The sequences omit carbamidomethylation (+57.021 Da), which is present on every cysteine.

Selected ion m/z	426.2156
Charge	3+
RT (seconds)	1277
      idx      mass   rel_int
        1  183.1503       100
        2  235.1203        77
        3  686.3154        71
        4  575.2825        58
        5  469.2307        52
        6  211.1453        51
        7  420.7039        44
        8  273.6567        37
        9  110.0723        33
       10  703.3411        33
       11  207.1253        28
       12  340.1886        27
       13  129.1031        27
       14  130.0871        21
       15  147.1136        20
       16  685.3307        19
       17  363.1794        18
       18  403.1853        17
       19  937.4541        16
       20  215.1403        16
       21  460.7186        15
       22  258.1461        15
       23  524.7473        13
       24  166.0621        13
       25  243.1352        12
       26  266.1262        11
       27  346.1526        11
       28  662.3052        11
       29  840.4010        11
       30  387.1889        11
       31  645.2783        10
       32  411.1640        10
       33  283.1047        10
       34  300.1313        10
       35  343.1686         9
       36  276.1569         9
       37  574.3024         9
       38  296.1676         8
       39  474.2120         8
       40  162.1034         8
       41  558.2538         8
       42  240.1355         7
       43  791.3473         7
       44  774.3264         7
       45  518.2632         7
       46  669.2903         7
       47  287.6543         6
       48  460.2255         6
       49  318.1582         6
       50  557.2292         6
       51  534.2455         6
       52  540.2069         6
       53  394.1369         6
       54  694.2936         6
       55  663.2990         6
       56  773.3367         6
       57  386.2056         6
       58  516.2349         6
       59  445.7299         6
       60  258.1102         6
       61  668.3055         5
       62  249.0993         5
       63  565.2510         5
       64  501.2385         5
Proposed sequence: PLEPHQGNQEK - firm
PTMs: none | Calculated monoisotopic mass: 1275.6208 Da | Error: +3.3 ppm | Measured neutral mass: 1275.625 Da | Order not shown by the fragments: P1-L2, N8-Q9
Peaks accounted for: [(110.0723, "immonium H"), (129.1031, "y1-H2O"), (130.0871, "y1-NH3"), (147.1136, "y1"), (183.1503, "a2"), (207.1253, "internal-PH-CO"), (211.1453, "b2"), (215.1403, "internal-LE-CO"), (235.1203, "internal-PH"), (243.1352, "internal-LE"), (258.1102, "internal-QE"), (258.1461, "y2-H2O"), (266.1262, "internal-HQ"), (276.1569, "y2"), (287.6543, "b5++"), (300.1313, "internal-QGN"), (340.1886, "b3"), (343.1686, "b6-NH3++"), (363.1794, "internal-PHQ"), (386.2056, "y3-H2O"), (387.1889, "y3-NH3"), (420.7039, "y7++"), (460.2255, "y8-H2O++"), (460.7186, "y8-NH3++"), (469.2307, "y8++"), (518.2632, "y4"), (524.7473, "y9-H2O++"), (534.2455, "internal-PHQGN"), (558.2538, "y5-NH3"), (574.3024, "b5"), (575.2825, "y5"), (662.3052, "internal-PHQGNQ"), (685.3307, "b6-NH3"), (686.3154, "y6-NH3"), (703.3411, "y6"), (840.4010, "y7"), (937.4541, "y8")]

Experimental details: organism=Homo sapiens. Note that fragmentation was by HCD.